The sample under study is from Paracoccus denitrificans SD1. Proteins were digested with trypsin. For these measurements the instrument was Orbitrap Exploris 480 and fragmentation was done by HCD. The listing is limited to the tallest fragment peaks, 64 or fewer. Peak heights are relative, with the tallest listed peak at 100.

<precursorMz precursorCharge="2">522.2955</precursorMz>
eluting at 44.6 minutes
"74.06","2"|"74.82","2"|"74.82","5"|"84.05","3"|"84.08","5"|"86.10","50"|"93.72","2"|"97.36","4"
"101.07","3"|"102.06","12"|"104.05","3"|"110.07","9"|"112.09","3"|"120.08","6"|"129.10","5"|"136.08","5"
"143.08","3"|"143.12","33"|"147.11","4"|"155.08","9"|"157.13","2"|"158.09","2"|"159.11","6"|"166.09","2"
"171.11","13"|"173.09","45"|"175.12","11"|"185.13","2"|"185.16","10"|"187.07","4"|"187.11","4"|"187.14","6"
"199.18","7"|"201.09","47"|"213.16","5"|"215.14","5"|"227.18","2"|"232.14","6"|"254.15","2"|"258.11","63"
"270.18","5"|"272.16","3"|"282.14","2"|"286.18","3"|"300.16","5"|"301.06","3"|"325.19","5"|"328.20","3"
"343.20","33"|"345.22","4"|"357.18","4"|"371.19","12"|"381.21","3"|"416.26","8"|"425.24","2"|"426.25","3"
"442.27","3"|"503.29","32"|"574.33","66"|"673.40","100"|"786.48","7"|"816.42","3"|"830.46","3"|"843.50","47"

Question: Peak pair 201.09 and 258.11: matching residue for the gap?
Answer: The spacing of 57.02 matches glycine (G), whose residue mass is 57.02.

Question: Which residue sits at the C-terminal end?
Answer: Arginine, R.

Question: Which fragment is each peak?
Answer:
imm. E-H2O: 84.05
imm. L/I: 86.10
imm. E: 102.06
imm. R-NH3: 112.09
GI-CO internal: 143.12
AL-CO internal: 157.13
y1-NH3: 158.09
GI internal: 171.11
a2: 173.09
y1: 175.12
AL internal: 185.13
IV-CO internal: 185.16
EG internal: 187.07
b2: 201.09
IV internal: 213.16
y2: 232.14
SAL-H2O internal: 254.15
b3: 258.11
GIV internal: 270.18
SAL internal: 272.16
EGI-H2O internal: 282.14
EGI internal: 300.16
y3-NH3: 328.20
a4: 343.20
y3: 345.22
b4: 371.19
y4: 416.26
y5: 503.29
y6: 574.33
y7: 673.40
y8: 786.48
y9: 843.50

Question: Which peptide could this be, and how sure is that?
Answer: AEGIVASALGR 99%

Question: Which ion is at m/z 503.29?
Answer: That's y5 at m/z 503.29, in other words the last 5 residues (SALGR), charge 1+.

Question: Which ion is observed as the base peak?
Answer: That's y7 at m/z 673.40, in other words the last 7 residues (VASALGR), charge 1+.

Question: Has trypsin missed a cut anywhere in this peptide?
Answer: It has none.